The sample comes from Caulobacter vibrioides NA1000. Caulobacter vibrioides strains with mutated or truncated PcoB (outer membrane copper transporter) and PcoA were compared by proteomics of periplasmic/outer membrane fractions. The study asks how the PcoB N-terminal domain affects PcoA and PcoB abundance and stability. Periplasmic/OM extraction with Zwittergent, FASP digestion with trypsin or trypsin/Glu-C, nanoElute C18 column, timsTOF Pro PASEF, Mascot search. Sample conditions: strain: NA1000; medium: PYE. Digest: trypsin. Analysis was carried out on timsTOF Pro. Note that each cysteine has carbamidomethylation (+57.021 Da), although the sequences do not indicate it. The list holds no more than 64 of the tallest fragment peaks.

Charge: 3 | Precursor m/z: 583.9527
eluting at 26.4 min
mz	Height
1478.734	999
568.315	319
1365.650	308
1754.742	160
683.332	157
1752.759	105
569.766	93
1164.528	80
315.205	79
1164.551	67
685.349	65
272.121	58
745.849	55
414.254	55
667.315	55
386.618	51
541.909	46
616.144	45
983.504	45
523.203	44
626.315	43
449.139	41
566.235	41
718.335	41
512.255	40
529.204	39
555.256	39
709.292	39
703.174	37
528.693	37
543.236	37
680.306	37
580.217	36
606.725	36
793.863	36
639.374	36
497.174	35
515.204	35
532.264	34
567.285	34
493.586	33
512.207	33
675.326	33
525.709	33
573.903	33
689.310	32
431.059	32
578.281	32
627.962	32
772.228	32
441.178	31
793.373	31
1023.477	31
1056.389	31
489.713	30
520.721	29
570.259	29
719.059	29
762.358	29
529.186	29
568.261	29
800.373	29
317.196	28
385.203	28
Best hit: DGVLNIDHGYVHDPAK
Conf.: 90%
PTMs: none; Chemical formula: C77H116N22O25; Precursor error: -6.8 ppm; Backbone bonds with an ion: 7 of 15; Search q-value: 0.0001; Species: Caulobacter vibrioides; Order not shown by the fragments: D1-V3, H8-V11, H12-D13, P14-K16
Peak labels: 272.121 is b(3), 315.205 is y(3), 385.203 is b(4), 493.586 is y(13)+++, 512.255 is y(9)++, 567.285 is y(5), 569.766 is y(10)++, 578.281 is parent-NH3+++, 626.315 is y(11)++, 683.332 is y(12)++, 718.335 is b(13)++, 793.373 is b(15)-H2O++, 793.863 is b(15)-NH3++, 1365.650 is y(12), 1478.734 is y(13)